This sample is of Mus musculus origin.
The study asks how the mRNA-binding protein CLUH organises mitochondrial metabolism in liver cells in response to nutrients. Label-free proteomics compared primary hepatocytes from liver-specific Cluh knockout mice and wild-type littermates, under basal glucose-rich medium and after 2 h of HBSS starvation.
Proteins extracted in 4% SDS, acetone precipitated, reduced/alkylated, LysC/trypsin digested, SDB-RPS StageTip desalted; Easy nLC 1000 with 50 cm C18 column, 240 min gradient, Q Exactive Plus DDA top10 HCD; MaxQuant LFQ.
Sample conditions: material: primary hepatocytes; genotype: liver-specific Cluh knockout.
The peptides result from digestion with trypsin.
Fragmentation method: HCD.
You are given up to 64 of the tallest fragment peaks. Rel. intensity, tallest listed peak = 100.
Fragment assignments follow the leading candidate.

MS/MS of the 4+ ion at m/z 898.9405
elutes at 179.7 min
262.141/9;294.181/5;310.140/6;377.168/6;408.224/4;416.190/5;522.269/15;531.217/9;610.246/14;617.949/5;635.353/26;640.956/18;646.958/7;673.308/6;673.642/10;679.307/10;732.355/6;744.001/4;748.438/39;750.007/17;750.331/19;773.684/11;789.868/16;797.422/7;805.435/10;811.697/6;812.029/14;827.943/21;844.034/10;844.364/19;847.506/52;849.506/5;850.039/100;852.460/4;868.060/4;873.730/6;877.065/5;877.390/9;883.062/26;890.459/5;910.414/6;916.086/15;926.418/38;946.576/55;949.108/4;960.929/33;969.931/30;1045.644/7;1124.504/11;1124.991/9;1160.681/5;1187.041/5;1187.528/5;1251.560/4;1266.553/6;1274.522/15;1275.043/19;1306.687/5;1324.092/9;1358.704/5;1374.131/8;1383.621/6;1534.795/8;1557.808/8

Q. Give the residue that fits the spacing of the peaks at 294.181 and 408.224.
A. Taking the difference yields 114.043, in agreement with asparagine (N), residue mass 114.043.

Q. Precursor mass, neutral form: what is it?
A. 3591.733 Da, calculated as (m/z − 1.00728) × 4.

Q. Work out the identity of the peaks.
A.
294.181,y2 +FK
408.224,y3 +N
522.269,y4 +N
635.353,y5 +L
748.438,y6 +I
847.506,y7 +V
946.576,y8 +V
1045.644,y9 +V
827.943,y15²⁺
416.190,b4
531.217,b5 +D
732.355,b12²⁺
789.868,b13²⁺ +D
926.418,b16²⁺ +GTD
617.949,b16³⁺
969.931,b17²⁺ +S
646.958,b17³⁺
679.307,b18³⁺ +P
1124.504,b20²⁺ +PD
750.007,b20³⁺
773.684,b21³⁺ +A
811.697,b22³⁺ +N
850.039,b23³⁺ +D
1324.092,b24²⁺ +V
883.062,b24³⁺
916.086,b25³⁺ +V
949.108,b26³⁺ +V
960.929,b17-H2O²⁺
310.140,int(PPD)
610.246,int(PPDAND)
812.029,b22³⁺ isotope

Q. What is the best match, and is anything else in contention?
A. GRSDDIYRIYSHDGTDSPPDANDVVVILNNFK
Assignment confidence: 99%

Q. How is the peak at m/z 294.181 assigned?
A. The ion y2 accounts for m/z 294.181: the last 2 residues (FK), charge 1+.

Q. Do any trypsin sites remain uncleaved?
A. 2 in total, after R2 and R8.

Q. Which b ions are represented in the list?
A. b4, b5, b12, b13, b16, b17, b18, b20, b21, b22, b23, b24, b25 and b26.